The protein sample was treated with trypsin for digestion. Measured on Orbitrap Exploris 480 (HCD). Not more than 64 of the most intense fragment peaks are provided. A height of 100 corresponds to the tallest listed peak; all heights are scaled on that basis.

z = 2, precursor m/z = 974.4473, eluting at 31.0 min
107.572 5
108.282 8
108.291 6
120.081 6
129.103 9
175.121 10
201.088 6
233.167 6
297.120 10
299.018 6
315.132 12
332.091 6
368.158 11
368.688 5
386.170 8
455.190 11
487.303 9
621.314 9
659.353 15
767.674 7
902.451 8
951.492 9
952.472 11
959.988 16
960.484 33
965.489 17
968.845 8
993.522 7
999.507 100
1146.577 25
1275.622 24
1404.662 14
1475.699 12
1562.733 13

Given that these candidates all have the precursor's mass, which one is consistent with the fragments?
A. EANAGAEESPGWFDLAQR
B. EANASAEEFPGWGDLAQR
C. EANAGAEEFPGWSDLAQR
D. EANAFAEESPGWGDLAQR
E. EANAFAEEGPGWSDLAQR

B = EANASAEEFPGWGDLAQR. Matched b and y ions stand at 6 for A, 13 for B, 6 for C, 9 for D and 6 for E.

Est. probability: 99%
Peak assignments: 175.12 y1, 487.30 y4, 659.35 y6, 902.45 y8, 999.51 y9, 1146.58 y10, 1275.62 y11, 1404.66 y12, 1475.70 y13, 1562.73 y14, 201.09 b2, 315.13 b3, 386.17 b4, 297.12 b3-18, 368.16 b4-18, 455.19 b5-18, 120.08 imm(F)